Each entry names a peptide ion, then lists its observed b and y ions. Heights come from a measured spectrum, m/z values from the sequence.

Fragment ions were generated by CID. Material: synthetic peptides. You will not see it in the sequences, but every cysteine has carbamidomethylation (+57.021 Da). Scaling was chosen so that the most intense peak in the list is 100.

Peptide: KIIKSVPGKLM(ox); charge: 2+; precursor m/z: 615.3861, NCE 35
242.186 10 b2
279.137 9 y2
281.157 4 y5^2
285.702 2 b5^2
330.691 12 y6^2
355.270 13 b3
383.763 2 b7^2
407.232 5 y3
438.255 6 y8^2
464.254 5 y4
476.321 7 b9^2
483.365 22 b4
494.797 21 y9^2
532.863 65 b10^2
551.339 33 y10^2
561.307 100 y5
570.397 7 b5
660.375 15 y6
669.466 43 b6
747.407 42 y7
766.519 4 b7
823.540 8 b8
875.502 23 y8
951.635 17 b9
988.586 19 y9
1064.719 20 b10
1101.670 17 y10

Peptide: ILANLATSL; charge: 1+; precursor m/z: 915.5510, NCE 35
298.213 2 b3
320.182 2 y3
391.219 2 y4
412.255 27 b4
504.303 14 y5
525.340 57 b5
596.377 96 b6
618.346 37 y6
689.383 57 y7
697.424 73 b7
784.456 100 b8
802.467 12 y8

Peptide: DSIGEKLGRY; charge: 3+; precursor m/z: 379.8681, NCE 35
182.081 3 y1
198.106 2 y3^2
203.066 11 b2
254.648 1 y4^2
316.150 4 b3
318.695 2 y5^2
338.182 2 y2
373.172 2 b4
395.204 5 y3
411.727 100 y7^2
468.269 63 y8^2
478.762 1 b9^2
508.288 2 y4
511.785 3 y9^2

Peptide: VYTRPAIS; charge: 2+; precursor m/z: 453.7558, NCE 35
219.134 3 y2
263.139 33 b2
344.692 2 b6^2
364.187 5 b3
387.224 27 y4
401.235 100 b7^2
404.222 3 y7^2
520.288 13 b4
543.325 7 y5
617.341 3 b5
644.373 95 y6
688.378 8 b6
801.462 23 b7
807.436 6 y7

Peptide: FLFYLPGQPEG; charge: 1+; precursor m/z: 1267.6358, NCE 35
430.193 1 y4
571.292 3 b4
584.267 54 y6
684.376 13 b5
697.352 12 y7
781.428 2 b6
838.450 2 b7
860.415 3 y8
966.508 100 b8
1007.483 2 y9
1063.561 1 b9
1192.604 5 b10

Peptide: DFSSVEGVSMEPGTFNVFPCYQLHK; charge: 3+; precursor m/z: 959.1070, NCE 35
473.234 7 y7^2
536.235 3 b5
546.768 7 y8^2
653.324 2 y10^2
665.278 4 b6
688.378 1 y5
722.299 3 b7
777.382 2 y12^2
805.893 2 y13^2
821.368 13 b8
848.408 1 y6
854.419 55 y14^2
908.400 6 b9
918.941 28 y15^2
945.461 6 y7
984.461 30 y16^2
1027.977 100 y17^2
1039.440 3 b10
1077.511 13 y18^2
1092.530 4 y8
1106.022 52 y19^2
1168.483 8 b11
1170.543 56 y20^2
1220.077 9 y21^2
1263.593 6 y22^2
1307.109 3 y23^2

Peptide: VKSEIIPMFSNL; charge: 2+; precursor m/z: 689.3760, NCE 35
333.177 2 y3
444.245 1 b4
480.245 3 y4
523.291 1 b9^2
557.329 9 b5
611.286 3 y5
623.829 5 b11^2
639.842 2 y11^2
670.413 89 b6
708.339 100 y6
767.466 2 b7
821.423 12 y7
898.507 6 b8
1045.575 8 b9
1132.607 4 b10
1150.581 3 y10

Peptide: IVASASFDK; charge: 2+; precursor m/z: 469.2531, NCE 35
213.160 52 b2
284.197 7 b3
371.229 3 b4
409.208 1 y3
442.266 3 b5
496.240 7 y4
567.277 7 y5
654.309 19 y6
725.346 100 y7
791.393 1 b8
824.415 7 y8

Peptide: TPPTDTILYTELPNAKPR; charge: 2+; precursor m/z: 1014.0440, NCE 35
400.267 3 y3
471.304 3 y4
512.235 13 b5
682.399 100 y6
707.906 7 y12^2
726.367 13 b7
758.430 13 y13^2
795.484 47 y7
815.944 7 y14^2
839.451 17 b8
914.994 57 y16^2
924.526 33 y8
963.520 53 y17^2
1002.514 10 b9
1025.574 63 y9
1188.637 93 y10
1232.604 17 b11
1301.721 90 y11
1345.689 23 b12
1414.805 20 y12
1515.853 20 y13
1630.880 3 y14
1731.928 7 y15
1755.916 3 b16
1828.980 23 y16

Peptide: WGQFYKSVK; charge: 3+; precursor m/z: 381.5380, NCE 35
147.113 4 y1
312.689 1 y5^2
333.213 6 y3
386.224 2 y6^2
450.253 3 y7^2
461.308 5 y4
478.764 100 y8^2
498.751 6 b8^2
624.372 2 y5
771.440 4 y6

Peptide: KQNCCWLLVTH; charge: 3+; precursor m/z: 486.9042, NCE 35
156.077 5 y1
235.142 7 y4^2
257.124 7 y2
291.684 6 y5^2
346.136 2 b5^2
356.193 38 y3
371.204 2 b3
384.724 8 y6^2
439.176 45 b6^2
464.739 7 y7^2
469.277 100 y4
495.718 14 b7^2
531.234 3 b4
544.754 3 y8^2
552.260 34 b8^2
582.361 38 y5
601.794 10 b9^2
652.318 4 b10^2
665.805 5 y10^2
691.265 5 b5
768.440 6 y6
877.344 9 b6
990.428 4 b7

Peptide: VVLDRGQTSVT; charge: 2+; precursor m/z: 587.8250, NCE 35
199.144 4 b2
219.134 5 y2
306.166 4 y3
407.214 7 y4
427.255 2 b4
435.246 2 b8^2
478.762 22 b9^2
488.757 15 y9^2
528.296 100 b10^2
748.395 2 y7
768.436 25 b7
863.422 7 y8
869.484 18 b8
956.516 27 b9
976.506 18 y9
1055.584 9 b10

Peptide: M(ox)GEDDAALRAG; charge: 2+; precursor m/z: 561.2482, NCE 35
205.064 21 b2
303.178 38 y3
334.107 40 b3
394.698 4 y8^2
416.262 39 y4
449.134 17 b4
459.220 5 y9^2
487.299 34 y5
488.214 40 b9^2
523.732 38 b10^2
635.198 5 b6
673.363 28 y7
706.235 8 b7
788.390 100 y8
819.319 11 b8
917.432 11 y9
974.454 7 y10
975.420 3 b9

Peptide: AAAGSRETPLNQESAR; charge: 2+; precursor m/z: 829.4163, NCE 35
246.156 1 y2
333.188 22 y3
372.685 2 b8^2
457.738 1 y8^2
462.231 6 y4
514.273 15 b6
534.775 2 b11^2
572.783 3 y10^2
590.289 12 y5
598.805 2 b12^2
643.316 25 b7
650.834 4 y11^2
663.326 2 b13^2
694.350 5 y12^2
704.332 17 y6
706.842 2 b14^2
722.861 5 y13^2
742.360 2 b15^2
744.363 36 b8
758.379 8 y14^2
793.898 4 y15^2
817.416 4 y7
914.469 100 y8
954.500 23 b10
1015.517 49 y9
1068.543 21 b11
1144.559 36 y10
1196.602 14 b12
1325.644 45 b13
1412.676 5 b14
1483.714 17 b15